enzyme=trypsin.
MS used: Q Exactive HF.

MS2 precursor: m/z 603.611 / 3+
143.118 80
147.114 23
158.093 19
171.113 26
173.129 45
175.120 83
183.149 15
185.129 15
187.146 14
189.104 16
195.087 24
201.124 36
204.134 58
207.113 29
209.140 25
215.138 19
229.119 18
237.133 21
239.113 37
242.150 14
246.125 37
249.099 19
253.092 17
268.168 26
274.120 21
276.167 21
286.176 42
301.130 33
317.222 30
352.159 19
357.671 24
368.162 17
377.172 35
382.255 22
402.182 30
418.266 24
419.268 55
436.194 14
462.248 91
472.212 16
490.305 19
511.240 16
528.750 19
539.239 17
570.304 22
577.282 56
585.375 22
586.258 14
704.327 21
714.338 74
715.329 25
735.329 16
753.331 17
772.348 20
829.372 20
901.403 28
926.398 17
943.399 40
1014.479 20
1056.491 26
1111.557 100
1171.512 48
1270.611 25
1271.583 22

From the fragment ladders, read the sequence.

The precursor has m/z 603.611 and charge 3+, which gives a neutral mass of 1807.811 Da.

y ladder as read from the C-terminus, with water plus a proton (19.018) as the base:
y1 175.120: +156.102 = R
y2 276.167: +101.047 = T
y3 462.248: +186.081 = W
y4 577.282: +115.034 = D
y5 714.338: +137.056 = H
y6 829.372: +115.034 = D
y7 943.399: +114.027 = N
y8 1056.491: +113.092 = L/I
y9 1171.512: +115.021 = D
MH+ minus the last y ion: 637.31 = a gap, not read here

b-ion series, N-terminus onward, starting at 1.007 (a proton):
b2 239.113: +238.106 = perhaps H + T (order unknown)
b3 402.182: +163.069 = Y
b4 539.239: +137.057 = H
b6 753.331: +214.092 = perhaps D + V (order unknown)

From b 539.239, y 1171.512 and the neutral mass: 99.07 = V

What the steps support is <238.106>YHVDLNDHDWTR; they leave the rest open. L is written for L/I.

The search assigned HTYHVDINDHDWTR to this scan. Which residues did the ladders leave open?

Gap 238.106 -> HT (238.107)
The peptide's calculated mass is 1807.803 Da.

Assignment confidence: near certain
Fragment matches: 175.120 [y1], 276.167 [y2], 462.248 [y3], 577.282 [y4], 714.338 [y5], 357.671 [y5^2+], 829.372 [y6], 943.399 [y7], 472.212 [y7^2+], 1056.491 [y8], 528.750 [y8^2+], 1171.512 [y9], 586.258 [y9^2+], 704.327 [y11^2+], 239.113 [b2], 402.182 [b3], 539.239 [b4], 753.331 [b6], 377.172 [b6^2+], 158.093 [y1-NH3], 735.329 [b6-H2O], 368.162 [b6-H2O^2+], 511.240 [a4]